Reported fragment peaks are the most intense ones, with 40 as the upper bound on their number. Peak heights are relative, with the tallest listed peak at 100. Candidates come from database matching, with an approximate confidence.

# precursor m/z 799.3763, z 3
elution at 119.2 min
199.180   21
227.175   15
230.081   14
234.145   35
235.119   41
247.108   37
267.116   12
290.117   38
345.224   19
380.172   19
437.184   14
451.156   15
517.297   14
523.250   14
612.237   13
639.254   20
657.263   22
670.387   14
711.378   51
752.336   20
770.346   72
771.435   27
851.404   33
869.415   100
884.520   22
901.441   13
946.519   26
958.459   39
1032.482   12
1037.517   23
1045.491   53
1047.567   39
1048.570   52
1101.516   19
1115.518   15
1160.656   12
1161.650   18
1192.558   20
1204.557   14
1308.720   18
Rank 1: HPYSGDLVYTAFSGSH[Oxidation]QDAISK
ID confidence: 0.35
Next best: -
Neutral mass: 2395.107 Da
Ion assignments: 234.145 -> y2 | 235.119 -> b2 | 380.172 -> b3-H2O | 523.250 -> y10++ | 639.254 -> b6-H2O | 657.263 -> b6 | 752.336 -> b7-H2O | 770.346 -> b7 | 851.404 -> b8-H2O | 869.415 -> b8 | 901.441 -> y8 | 958.459 -> y9 | 1032.482 -> b9 | 1045.491 -> y10 | 1115.518 -> b10-H2O | 1192.558 -> y11 | 1204.557 -> b11

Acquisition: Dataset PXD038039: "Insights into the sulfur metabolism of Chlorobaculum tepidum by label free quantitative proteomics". The origin of the sample is Chlorobaculum tepidum TLS. Sample details: material: whole cell lysate; time: 20 hours post incubation. Protease for the digest: trypsin. Peptides were fragmented with HCD.